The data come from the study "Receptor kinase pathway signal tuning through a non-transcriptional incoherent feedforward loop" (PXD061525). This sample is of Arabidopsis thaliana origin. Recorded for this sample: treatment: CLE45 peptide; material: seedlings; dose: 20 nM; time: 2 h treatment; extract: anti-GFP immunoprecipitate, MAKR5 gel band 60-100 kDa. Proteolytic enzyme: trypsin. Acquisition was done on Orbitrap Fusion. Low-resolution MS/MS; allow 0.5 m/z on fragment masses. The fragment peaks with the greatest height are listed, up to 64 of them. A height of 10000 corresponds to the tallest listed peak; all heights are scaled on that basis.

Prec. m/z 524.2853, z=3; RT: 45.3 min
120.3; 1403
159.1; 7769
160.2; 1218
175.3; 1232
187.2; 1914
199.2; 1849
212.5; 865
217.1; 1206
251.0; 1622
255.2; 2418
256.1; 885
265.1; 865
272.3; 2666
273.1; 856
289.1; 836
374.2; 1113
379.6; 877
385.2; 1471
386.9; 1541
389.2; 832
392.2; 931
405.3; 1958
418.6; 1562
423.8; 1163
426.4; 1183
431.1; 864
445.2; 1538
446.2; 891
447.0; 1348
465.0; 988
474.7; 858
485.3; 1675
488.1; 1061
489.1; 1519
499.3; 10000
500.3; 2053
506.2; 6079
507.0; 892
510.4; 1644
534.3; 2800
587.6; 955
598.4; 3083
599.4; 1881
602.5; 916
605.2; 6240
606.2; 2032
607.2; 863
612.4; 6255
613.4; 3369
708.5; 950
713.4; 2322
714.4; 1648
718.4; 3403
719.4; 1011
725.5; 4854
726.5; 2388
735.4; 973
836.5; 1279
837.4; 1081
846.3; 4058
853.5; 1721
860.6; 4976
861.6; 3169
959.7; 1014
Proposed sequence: C(cam)PFEAIQIINLPR
Reliability: 0.99
Calculated monoisotopic mass: 1569.8337 Da
Error: +0.2 ppm
Share of listed intensity explained: 47%
Bonds covered: 9 of 12
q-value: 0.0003
Peak labels: 255.2 [y2-NH3], 272.3 [y2], 385.2 [y3], 405.3 [b3], 423.8 [b7(2+)], 499.3 [y4], 500.3 [y4+i], 506.2 [a4], 534.3 [b4], 605.2 [b5], 606.2 [b5+i], 612.4 [y5], 718.4 [b6], 719.4 [b6+i], 725.5 [y6], 726.5 [y6+i], 836.5 [y7-NH3], 846.3 [b7], 853.5 [y7]